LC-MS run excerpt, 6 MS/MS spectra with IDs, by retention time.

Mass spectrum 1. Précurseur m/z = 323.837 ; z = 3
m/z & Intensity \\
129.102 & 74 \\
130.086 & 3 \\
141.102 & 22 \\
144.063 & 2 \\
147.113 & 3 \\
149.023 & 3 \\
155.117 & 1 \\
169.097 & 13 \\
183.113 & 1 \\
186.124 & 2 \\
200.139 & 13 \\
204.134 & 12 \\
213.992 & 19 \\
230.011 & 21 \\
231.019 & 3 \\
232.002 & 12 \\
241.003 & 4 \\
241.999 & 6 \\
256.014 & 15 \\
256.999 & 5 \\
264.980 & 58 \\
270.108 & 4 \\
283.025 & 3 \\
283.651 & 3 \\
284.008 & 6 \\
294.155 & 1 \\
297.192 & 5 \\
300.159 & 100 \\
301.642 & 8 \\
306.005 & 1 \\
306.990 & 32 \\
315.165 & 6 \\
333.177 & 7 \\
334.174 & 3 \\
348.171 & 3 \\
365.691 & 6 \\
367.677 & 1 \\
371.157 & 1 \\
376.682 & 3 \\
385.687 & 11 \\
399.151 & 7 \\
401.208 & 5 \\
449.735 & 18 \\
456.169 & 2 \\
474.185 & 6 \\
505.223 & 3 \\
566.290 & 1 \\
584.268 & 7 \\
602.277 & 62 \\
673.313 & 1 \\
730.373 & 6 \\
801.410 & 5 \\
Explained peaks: y1-H2O (129.102), y1-NH3 (130.086), a2 (141.102), y1 (147.113), b2 (169.097), y2-H2O (186.124), y2 (204.134), int. PGD (270.108), int. PAK (297.192), y9 3+ (300.159), y6 2+ (301.642), y3-H2O (315.165), y3 (333.177), y7 2+ (365.691), int. PGDE (399.151), y8 2+ (401.208), y9 2+ (449.735), int. PGDEG (456.169), y5 (505.223), int. PAKPGD (566.290), y6-H2O (584.268), y6 (602.277), y7 (730.373), y8 (801.410)
ID: APAKPGDEGK
Reliability: high, 99%
Molecular formula: C41H68N12O15 | Share of listed intensity explained: 62% | Bond coverage: 8 of 9

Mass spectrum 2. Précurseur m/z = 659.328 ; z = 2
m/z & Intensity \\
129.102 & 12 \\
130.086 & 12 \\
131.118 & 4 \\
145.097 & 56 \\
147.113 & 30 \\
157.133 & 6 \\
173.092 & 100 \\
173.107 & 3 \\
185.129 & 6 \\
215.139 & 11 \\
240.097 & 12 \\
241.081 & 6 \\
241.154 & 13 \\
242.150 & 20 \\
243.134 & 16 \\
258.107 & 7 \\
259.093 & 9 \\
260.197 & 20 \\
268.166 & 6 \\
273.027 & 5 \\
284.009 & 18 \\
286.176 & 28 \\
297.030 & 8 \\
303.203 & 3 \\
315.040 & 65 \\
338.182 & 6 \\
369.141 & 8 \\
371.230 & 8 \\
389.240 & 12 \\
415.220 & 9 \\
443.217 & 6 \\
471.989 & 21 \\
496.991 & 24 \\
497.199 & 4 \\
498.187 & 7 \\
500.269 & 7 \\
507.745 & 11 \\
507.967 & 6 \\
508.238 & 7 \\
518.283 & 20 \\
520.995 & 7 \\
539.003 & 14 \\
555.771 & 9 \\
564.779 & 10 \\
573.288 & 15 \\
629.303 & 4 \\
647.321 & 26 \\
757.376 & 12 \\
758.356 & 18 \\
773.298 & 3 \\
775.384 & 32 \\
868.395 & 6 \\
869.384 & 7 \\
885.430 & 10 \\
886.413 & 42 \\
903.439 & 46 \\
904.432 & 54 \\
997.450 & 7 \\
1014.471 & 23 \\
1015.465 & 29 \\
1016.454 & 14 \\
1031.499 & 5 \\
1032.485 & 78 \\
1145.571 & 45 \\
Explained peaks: y1-H2O (129.102), y1-NH3 (130.086), a2 (145.097), y1 (147.113), int. AL-CO (157.133), b2 (173.092), int. AL (185.129), int. LQ[Deamidated]-CO (215.139), int. EE-H2O (241.081), int. LQ[Deamidated] (243.134), int. Q[Deamidated]Q (258.107), int. EE (259.093), y2 (260.197), b3-H2O (268.166), b3 (286.176), y3-H2O (371.230), y3 (389.240), b4 (415.220), y7-H2O 2+ (443.217), y4-H2O (500.269), y8-H2O 2+ (507.745), y4 (518.283), y9-NH3 2+ (564.779), y9 2+ (573.288), y5 (647.321), y6-H2O (757.376), y6-NH3 (758.356), y6 (775.384), y7-H2O (885.430), y7-NH3 (886.413), y7 (903.439), y8-H2O (1014.471), y8-NH3 (1015.465), y8 (1032.485), y9 (1145.571)
ID: TALQ[Deamidated]QQEEEIK
Reliability: high, 99%
Molecular formula: C55H92N14O23 | Share of listed intensity explained: 68% | Bond coverage: 9 of 10

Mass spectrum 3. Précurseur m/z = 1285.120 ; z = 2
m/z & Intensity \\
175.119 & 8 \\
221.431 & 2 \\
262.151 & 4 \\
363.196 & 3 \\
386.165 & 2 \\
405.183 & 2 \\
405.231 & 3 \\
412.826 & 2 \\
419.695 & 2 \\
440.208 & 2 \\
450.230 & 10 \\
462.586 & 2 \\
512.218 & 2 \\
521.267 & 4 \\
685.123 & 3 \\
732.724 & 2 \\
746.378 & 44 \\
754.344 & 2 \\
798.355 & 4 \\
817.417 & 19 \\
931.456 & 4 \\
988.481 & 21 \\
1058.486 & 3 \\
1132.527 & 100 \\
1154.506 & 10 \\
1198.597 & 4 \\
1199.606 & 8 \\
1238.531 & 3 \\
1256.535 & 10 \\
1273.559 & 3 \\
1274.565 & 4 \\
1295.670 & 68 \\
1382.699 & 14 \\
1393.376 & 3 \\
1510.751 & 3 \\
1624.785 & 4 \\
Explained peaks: y1 (175.119), y2 (262.151), y3 (363.196), int. QEQ (386.165), b5-H2O (440.208), y4 (450.230), y5 (521.267), y7 (746.378), b8-H2O (798.355), y8 (817.417), y9 (931.456), y10 (988.481), b12-NH3 (1256.535), b12 (1273.559), b12 isotope (1274.565), y13 (1295.670), y14 (1382.699), y15 (1510.751), y16 (1624.785)
ID: EASLGTQEQNQSPPLGNAPQASTSR at M+1
Reliability: fairly high, 90%
Molecular formula: C104H170N34O42 | Share of listed intensity explained: 60% | Bond coverage: 13 of 24

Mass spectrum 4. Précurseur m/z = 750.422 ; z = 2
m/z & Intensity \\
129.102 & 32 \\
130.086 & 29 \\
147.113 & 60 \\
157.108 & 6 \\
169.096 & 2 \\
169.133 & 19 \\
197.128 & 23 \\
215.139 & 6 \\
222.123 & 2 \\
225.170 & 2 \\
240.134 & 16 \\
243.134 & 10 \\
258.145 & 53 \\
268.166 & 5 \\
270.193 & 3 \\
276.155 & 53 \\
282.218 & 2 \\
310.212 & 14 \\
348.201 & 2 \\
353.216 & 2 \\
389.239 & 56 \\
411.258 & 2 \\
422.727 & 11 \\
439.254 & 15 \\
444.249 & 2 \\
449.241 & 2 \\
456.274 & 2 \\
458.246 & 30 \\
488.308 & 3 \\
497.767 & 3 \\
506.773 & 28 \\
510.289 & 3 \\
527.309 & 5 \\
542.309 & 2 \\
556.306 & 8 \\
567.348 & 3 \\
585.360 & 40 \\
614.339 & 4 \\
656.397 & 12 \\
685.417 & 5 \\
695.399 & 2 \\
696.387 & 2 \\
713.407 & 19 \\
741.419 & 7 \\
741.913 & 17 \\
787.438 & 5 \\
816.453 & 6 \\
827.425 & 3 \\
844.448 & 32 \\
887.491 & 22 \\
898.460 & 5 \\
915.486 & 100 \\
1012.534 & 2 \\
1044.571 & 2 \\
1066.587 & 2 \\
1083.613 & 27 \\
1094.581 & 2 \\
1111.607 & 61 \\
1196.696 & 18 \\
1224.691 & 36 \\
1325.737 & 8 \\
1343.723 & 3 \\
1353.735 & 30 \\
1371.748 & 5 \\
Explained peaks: y1-H2O (129.102), y1-NH3 (130.086), y1 (147.113), int. AP (169.096), int. PV-CO (169.133), int. PV (197.128), int. LE-CO (215.139), int. LE (243.134), y2-H2O (258.145), int. APV (268.166), b2 (270.193), y2 (276.155), int. PVL (310.212), b6-H2O 2+ (348.201), y3 (389.239), b7 2+ (422.727), int. PVLE (439.254), b8-H2O 2+ (449.241), b3 (456.274), b8 2+ (458.246), y4 (488.308), b9-H2O 2+ (497.767), b9 2+ (506.773), b4 (527.309), b10 2+ (556.306), y5-H2O (567.348), y5 (585.360), b5 (614.339), y6 (656.397), a6 (685.417), b6-H2O (695.399), b6-NH3 (696.387), b6 (713.407), p-H2O 2+ (741.419), p-NH3 2+ (741.913), y7 (787.438), a7 (816.453), b7-NH3 (827.425), b7 (844.448), a8 (887.491), b8-NH3 (898.460), b8 (915.486), b9 (1012.534), y10 (1044.571), a10 (1083.613), b10-NH3 (1094.581), b10 (1111.607), a11 (1196.696), b11 (1224.691), y12-H2O (1325.737), b12 (1353.735)
ID: RLWASVMAPVLEK
Reliability: high, 99%
Molecular formula: C69H114N18O17S | Share of listed intensity explained: 95% | Bond coverage: 11 of 12

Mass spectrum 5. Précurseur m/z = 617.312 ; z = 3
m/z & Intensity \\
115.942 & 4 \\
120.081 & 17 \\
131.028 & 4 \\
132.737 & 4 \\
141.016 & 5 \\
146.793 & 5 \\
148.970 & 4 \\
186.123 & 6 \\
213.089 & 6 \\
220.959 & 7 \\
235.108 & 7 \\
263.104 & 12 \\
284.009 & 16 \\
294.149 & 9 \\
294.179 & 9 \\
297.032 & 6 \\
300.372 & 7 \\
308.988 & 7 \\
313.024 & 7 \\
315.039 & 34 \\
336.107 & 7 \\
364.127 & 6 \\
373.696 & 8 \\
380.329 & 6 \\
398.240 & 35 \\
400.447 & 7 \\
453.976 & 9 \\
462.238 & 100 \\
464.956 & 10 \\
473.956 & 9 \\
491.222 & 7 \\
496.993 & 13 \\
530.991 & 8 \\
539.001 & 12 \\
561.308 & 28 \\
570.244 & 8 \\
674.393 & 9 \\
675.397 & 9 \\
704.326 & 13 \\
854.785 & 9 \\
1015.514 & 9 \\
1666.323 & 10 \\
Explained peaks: Imm-F (120.081), a2 (235.108), b2 (263.104), y2 (294.149), y4-CH4SO (398.240), y4 (462.238), y5 (561.308), y6 (674.393), b6 (704.326), y9-H2O (1015.514)
ID: FDLNVDIETEIVPAM[Oxidation]K
Reliability: fairly high, 90%
Molecular formula: C82H132N18O28S | Share of listed intensity explained: 47% | Bond coverage: 6 of 15

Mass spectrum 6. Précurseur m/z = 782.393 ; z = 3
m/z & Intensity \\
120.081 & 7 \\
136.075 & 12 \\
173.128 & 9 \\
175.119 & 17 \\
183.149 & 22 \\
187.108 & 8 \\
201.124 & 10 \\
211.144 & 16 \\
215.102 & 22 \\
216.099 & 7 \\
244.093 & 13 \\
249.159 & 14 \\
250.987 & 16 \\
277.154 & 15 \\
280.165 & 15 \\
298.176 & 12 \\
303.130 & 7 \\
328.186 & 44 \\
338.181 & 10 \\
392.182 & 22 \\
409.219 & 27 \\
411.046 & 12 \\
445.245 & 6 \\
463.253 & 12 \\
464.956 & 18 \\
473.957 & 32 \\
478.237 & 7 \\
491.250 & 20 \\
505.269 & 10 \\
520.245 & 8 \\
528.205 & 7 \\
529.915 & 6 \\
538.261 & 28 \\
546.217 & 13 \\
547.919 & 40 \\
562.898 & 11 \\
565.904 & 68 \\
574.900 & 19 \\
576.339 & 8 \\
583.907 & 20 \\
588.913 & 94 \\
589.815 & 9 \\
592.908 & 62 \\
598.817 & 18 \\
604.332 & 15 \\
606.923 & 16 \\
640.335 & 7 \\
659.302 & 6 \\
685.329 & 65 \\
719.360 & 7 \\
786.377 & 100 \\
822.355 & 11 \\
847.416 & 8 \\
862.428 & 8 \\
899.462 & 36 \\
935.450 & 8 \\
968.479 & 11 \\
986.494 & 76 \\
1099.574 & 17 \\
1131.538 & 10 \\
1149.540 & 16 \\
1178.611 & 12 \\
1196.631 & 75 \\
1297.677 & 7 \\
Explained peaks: Imm-F (120.081), Imm-Y (136.075), int. LS-CO (173.128), y1 (175.119), int. PL-CO (183.149), a2 (187.108), int. LS (201.124), int. PL (211.144), b2 (215.102), int. QS (216.099), int. DQ (244.093), int. IY-CO (249.159), int. IY (277.154), int. PLS-H2O (280.165), int. PLS (298.176), int. SNT (303.130), b3 (328.186), y2 (338.181), int. DIY (392.182), y3 (409.219), a4 (463.253), b4 (491.250), int. DIYL (505.269), y4-H2O (520.245), y4 (538.261), a5 (576.339), y10-H2O 2+ (589.815), y10 2+ (598.817), b5 (604.332), y11-H2O 2+ (640.335), y5 (685.329), b6 (719.360), y6 (786.377), b7 (847.416), y7 (899.462), y8-H2O (968.479), y8 (986.494), y9 (1099.574), b10-H2O (1131.538), b10 (1149.540), y10-H2O (1178.611), y10 (1196.631), y11 (1297.677)
ID: VDIYLDQSNTPLSLTFEAYR
Reliability: high, 99%
Molecular formula: C106H161N25O35 | Share of listed intensity explained: 65% | Bond coverage: 17 of 19

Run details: The sample derives from Homo sapiens. Protein cleavage by trypsin. Fragment ions were generated by HCD.